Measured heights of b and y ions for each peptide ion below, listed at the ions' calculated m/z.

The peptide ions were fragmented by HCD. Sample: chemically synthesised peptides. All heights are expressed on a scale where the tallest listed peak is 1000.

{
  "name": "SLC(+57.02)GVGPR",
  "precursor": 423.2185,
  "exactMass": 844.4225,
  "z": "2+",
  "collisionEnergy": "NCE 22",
  "mz": [175.119, 201.123, 272.172, 323.160, 329.193, 361.154, 379.703, 418.175, 428.262, 485.283, 517.244, 645.314, 758.398],
  "intensity": [4, 276, 21, 513, 226, 87, 70, 24, 55, 395, 26, 1000, 5],
  "annotation": ["y1", "b2", "y2", "y6 2+", "y3", "b3", "y7 2+", "b4", "y4", "y5", "b5", "y6", "y7"]
}

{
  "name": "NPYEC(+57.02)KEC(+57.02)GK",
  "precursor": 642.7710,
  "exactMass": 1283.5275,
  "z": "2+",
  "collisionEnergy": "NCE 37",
  "mz": [147.113, 204.134, 212.103, 364.165, 375.166, 391.170, 455.691, 493.208, 504.209, 537.223, 585.750, 621.302, 781.333, 910.376, 921.377, 1073.439, 1170.492],
  "intensity": [216, 371, 163, 726, 249, 169, 34, 436, 69, 333, 1000, 348, 711, 784, 43, 564, 70],
  "annotation": ["y1", "y2", "b2", "y3", "b3", "y6 2+", "y7 2+", "y4", "b4", "y8 2+", "y9 2+", "y5", "y6", "y7", "b7", "y8", "y9"]
}

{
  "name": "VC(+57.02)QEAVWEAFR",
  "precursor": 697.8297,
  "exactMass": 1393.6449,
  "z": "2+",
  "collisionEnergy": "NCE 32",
  "mz": [175.119, 260.106, 322.187, 388.165, 393.224, 504.251, 517.208, 522.267, 568.280, 588.245, 648.296, 687.313, 708.346, 807.415, 878.452, 1007.495, 1135.553, 1295.584],
  "intensity": [174, 561, 95, 121, 285, 16, 87, 288, 9, 117, 50, 26, 1000, 594, 762, 718, 993, 53],
  "annotation": ["y1", "b2", "y2", "b3", "y3", "y8 2+", "b4", "y4", "y9 2+", "b5", "y10 2+", "b6", "y5", "y6", "y7", "y8", "y9", "y10"]
}

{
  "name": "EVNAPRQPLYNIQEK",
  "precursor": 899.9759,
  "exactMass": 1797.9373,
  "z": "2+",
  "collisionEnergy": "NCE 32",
  "mz": [147.113, 229.118, 276.155, 343.161, 404.214, 414.198, 503.277, 517.298, 584.809, 631.341, 641.831, 667.352, 693.380, 698.373, 728.899, 785.920, 794.404, 795.411, 835.455, 1004.541, 1005.548, 1168.611, 1282.654, 1385.754, 1395.738, 1523.797, 1652.839],
  "intensity": [449, 143, 373, 261, 413, 153, 119, 217, 130, 302, 339, 106, 164, 111, 70, 226, 115, 396, 235, 287, 666, 666, 1000, 263, 607, 479, 231],
  "annotation": ["y1", "b2", "y2", "b3", "y3", "b4", "b9 2+", "y4", "b10 2+", "y5", "b11 2+", "b6", "y11 2+", "b12 2+", "y12 2+", "y13 2+", "y6", "b7", "y14 2+", "y8", "b9", "b10", "b11", "y11", "b12", "b13", "b14"]
}

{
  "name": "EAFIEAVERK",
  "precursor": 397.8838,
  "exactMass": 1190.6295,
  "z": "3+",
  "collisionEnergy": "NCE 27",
  "mz": [147.113, 152.111, 201.087, 266.166, 301.685, 303.214, 348.155, 366.206, 422.748, 432.257, 461.239, 496.282, 531.325, 531.801, 590.282, 602.362, 731.405, 844.489],
  "intensity": [113, 25, 110, 94, 258, 145, 23, 695, 1000, 287, 57, 558, 307, 80, 15, 691, 853, 73],
  "annotation": ["y1", "y2 2+", "b2", "y4 2+", "y5 2+", "y2", "b3", "y6 2+", "y7 2+", "y3", "b4", "y8 2+", "y4", "y9 2+", "b5", "y5", "y6", "y7"]
}

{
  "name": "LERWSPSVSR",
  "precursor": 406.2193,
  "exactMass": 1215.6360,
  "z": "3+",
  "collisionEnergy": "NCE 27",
  "mz": [175.119, 181.113, 200.121, 224.629, 243.134, 262.151, 273.156, 293.161, 316.672, 336.677, 361.219, 385.203, 399.235, 428.719, 448.251, 478.253, 487.762, 545.304, 552.283, 585.314, 632.336, 672.346, 769.399, 818.416, 856.431],
  "intensity": [102, 15, 5, 1, 40, 240, 768, 32, 16, 103, 432, 56, 130, 23, 957, 3, 287, 1000, 750, 89, 46, 680, 3, 16, 44],
  "annotation": ["y1", "y3 2+", "b3 2+", "y4 2+", "b2", "y2", "y5 2+", "b4 2+", "y6 2+", "b5 2+", "y3", "b6 2+", "b3", "b7 2+", "y4", "b8 2+", "y8 2+", "y5", "y9 2+", "b4", "y6", "b5", "b6", "y7", "b7"]
}

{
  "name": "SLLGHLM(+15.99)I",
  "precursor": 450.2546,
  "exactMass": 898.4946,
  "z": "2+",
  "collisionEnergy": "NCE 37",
  "mz": [132.102, 201.123, 279.137, 392.221, 508.288, 529.280, 586.302, 621.372, 699.386],
  "intensity": [189, 1000, 357, 401, 200, 369, 593, 83, 599],
  "annotation": ["y1", "b2", "y2", "y3", "b5", "y4", "y5", "b6", "y6"]
}

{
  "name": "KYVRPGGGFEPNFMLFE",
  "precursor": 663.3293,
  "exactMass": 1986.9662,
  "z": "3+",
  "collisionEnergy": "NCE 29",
  "mz": [148.060, 292.166, 295.129, 391.234, 408.213, 481.764, 539.253, 546.285, 547.335, 594.812, 651.833, 725.367, 790.888, 815.452, 847.430, 920.964, 962.521, 1091.563, 1302.659],
  "intensity": [339, 9, 875, 8, 58, 8, 15, 122, 16, 32, 667, 1000, 778, 9, 542, 48, 13, 81, 11],
  "annotation": ["y1", "b2", "y2", "b3", "y3", "b9 2+", "y4", "b10 2+", "b4", "b11 2+", "b12 2+", "b13 2+", "b14 2+", "b8", "b15 2+", "b16 2+", "b9", "b10", "b12"]
}

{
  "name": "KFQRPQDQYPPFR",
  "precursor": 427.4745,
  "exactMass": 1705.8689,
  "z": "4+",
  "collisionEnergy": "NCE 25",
  "mz": [175.119, 210.124, 258.650, 276.171, 322.187, 404.229, 419.240, 450.738, 514.767, 516.293, 596.299, 1028.527],
  "intensity": [133, 18, 243, 10, 53, 13, 796, 125, 1000, 572, 563, 17],
  "annotation": ["y1", "y3 2+", "y4 2+", "b2", "y2", "b3", "y3", "b7 2+", "b8 2+", "y4", "b9 2+", "b8"]
}